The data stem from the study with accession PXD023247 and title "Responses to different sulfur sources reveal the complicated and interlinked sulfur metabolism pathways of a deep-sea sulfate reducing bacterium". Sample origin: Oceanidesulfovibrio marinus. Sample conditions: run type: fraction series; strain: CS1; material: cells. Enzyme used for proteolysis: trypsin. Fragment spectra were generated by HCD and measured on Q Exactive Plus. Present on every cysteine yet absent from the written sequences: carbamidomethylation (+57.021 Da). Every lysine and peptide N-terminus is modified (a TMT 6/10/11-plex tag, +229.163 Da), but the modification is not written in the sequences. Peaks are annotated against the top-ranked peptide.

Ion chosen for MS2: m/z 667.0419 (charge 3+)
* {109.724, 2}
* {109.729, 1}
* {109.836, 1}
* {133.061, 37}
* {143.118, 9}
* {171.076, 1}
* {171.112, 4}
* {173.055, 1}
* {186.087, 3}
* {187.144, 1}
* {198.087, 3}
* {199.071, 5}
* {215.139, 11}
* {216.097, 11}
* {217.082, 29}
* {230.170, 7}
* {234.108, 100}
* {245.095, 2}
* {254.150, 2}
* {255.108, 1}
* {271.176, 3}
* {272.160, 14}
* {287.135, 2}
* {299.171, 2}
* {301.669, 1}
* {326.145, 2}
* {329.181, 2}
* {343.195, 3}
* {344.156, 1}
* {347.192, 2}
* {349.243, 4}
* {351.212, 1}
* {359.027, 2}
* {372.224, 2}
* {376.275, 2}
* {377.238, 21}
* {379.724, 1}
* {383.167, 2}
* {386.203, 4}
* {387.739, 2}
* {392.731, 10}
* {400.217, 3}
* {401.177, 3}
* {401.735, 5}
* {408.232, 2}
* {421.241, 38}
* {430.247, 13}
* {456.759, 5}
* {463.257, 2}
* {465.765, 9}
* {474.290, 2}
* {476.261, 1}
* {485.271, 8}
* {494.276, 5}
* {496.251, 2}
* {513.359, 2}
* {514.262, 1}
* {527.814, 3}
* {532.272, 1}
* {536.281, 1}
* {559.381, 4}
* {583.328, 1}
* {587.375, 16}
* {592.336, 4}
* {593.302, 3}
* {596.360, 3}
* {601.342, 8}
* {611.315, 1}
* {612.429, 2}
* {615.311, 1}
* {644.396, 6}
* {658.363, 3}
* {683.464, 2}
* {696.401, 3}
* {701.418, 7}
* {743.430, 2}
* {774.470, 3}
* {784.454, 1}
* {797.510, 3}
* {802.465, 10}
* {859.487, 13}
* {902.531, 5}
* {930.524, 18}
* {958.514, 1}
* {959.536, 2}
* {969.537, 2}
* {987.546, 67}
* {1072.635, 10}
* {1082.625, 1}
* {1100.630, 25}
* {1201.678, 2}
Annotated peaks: 376.275 (y(1)) | 596.360 (y(3)) | 743.430 (y(4)) | 958.514 (y(7)) | 513.359 (b(3)) | 612.429 (b(4)) | 683.464 (b(5)) | 797.510 (b(6)) | 230.170 (intact tag)
Possible sequences:
1. VALVANPM(ox)GGTFGYK [90%]
Modified residues: oxidation on M8
Chemical formula: C86[13C]8H149N19[15N]2O24S
Error: +1.2 ppm
Bond coverage: 8 of 14
Protein match: 2Fe-2S iron-sulfur cluster binding domain-containing protein (E8L03_11880, A0ABX6NH41)
Organism: Oceanidesulfovibrio marinus
Observed mass: 1998.104 Da
Residues whose order the peaks leave open: V1-L3, P7-M8, G9-T11, G13-Y14